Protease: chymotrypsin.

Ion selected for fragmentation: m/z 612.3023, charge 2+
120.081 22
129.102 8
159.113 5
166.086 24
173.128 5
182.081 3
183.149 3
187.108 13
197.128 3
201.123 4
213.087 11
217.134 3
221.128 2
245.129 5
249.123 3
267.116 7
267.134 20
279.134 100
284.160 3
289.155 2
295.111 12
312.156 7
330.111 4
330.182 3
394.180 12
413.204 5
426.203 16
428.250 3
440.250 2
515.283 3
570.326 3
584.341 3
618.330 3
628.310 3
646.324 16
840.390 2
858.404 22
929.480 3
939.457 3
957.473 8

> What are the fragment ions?
- 166.09: y1+ +F
- 267.13: y2+ +T
- 428.25: b4+
- 515.28: b5+ +S
- 646.32: b6+ +M
- 858.40: b8+ +PD
- 957.47: b9+ +V
- 249.12: y2-H2O+
- 628.31: b6-H2O+
- 840.39: b8-H2O+
- 939.46: b9-H2O+
- 618.33: a6+
- 929.48: a9+
- 312.16: PDV internal
- 413.20: PDVT internal
- 120.08: immonium F

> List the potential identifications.
1. KVAESMPDVTF | very high, 99%

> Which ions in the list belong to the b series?
b4, b5, b6, b8 and b9.

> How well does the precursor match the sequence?
Referenced to the computed m/z of 612.3025, the error is -0.3 ppm.